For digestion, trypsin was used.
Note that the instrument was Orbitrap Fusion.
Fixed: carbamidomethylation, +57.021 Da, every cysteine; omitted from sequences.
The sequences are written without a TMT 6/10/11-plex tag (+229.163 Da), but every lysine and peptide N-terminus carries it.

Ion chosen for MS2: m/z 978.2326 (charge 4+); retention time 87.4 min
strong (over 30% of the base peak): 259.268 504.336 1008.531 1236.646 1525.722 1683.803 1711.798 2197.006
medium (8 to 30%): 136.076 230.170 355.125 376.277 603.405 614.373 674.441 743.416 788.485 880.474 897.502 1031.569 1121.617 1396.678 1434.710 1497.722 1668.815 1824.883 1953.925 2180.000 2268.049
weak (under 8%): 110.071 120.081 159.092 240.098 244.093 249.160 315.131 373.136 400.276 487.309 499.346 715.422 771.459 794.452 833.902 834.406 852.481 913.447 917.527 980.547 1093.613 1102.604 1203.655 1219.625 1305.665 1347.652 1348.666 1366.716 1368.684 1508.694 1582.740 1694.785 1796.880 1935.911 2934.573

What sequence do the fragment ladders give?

The precursor at m/z 978.2326 with charge 4+ has a neutral mass of 3908.901 Da.

Stepping through the y ions from the C-terminus, beginning from water plus a proton (19.018):
y1 376.277: +357.259 = K(+229.16)
y2 504.336: +128.059 = Q
y3 603.405: +99.069 = V
y4 674.441: +71.036 = A
y5 788.485: +114.044 = N
y6 917.527: +129.042 = E
y7 1031.569: +114.042 = N
y8 1102.604: +71.035 = A
y9 1203.655: +101.051 = T
y10 1366.716: +163.061 = Y
Beyond the last y ion, up to the whole peptide (MH+): 2543.19 = residues not identified by this step

b series read N-terminus first; origin at a proton (1.007):
b2 400.276: +399.269 = tentatively A + V, or G + L/I, after taking off the terminal +229.16, order unknown
b3 499.346: +99.070 = V
b4 614.373: +115.027 = D
b5 743.416: +129.043 = E
b6 880.474: +137.058 = H
b7 1008.531: +128.057 = Q
b8 1121.617: +113.086 = L/I
b9 1236.646: +115.029 = D
b10 1396.678: +160.032 = C(+57.02)
b11 1525.722: +129.044 = E
b12 1711.798: +186.076 = W
b13 1824.883: +113.085 = L/I
b14 1953.925: +129.042 = E
b16 2197.006: +243.081 = tentatively D + Q, or E + N, or G + W, order unknown
b17 2268.049: +71.043 = A

Joining the ladders at b 2268.049 and y 1366.716: 276.15 = tentatively L/I + Y, order unknown

Together the steps give (399.269 Da)VDEHQLDCEWLE(243.081 Da)A(276.15 Da)YTANENAVQK, with each open stretch written as its mass. L is written for L/I.

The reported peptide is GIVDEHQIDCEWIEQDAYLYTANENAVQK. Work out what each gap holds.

399.269 = (+229.16)-GI (calculated 399.268)
243.081 = QD (calculated 243.086)
276.15 = YL (calculated 276.147)
Whole peptide: calculated 3908.893 Da, measured 3908.901.

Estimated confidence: very high, 99%
Marked peaks: 376.277 y1, 504.336 y2, 603.405 y3, 674.441 y4, 788.485 y5, 917.527 y6, 1031.569 y7, 1102.604 y8, 1203.655 y9, 1366.716 y10, 400.276 b2, 499.346 b3, 614.373 b4, 743.416 b5, 880.474 b6, 1008.531 b7, 1121.617 b8, 1236.646 b9, 1396.678 b10, 1525.722 b11, 1711.798 b12, 1824.883 b13, 1953.925 b14, 2197.006 b16, 2268.049 b17, 487.309 y2-17, 771.459 y5-17, 1219.625 b9-17, 1508.694 b11-17, 1694.785 b12-17, 1935.911 b14-18, 2180.000 b16-17, 715.422 a5, 852.481 a6, 1368.684 a10, 1497.722 a11, 1683.803 a12, 1796.880 a13, 244.093 internal QD, 315.131 internal QDA, 355.125 internal EQD-18, 373.136 internal EQD, 110.071 imm. H, 136.076 imm. Y, 159.092 imm. W, 230.170 cleaved tag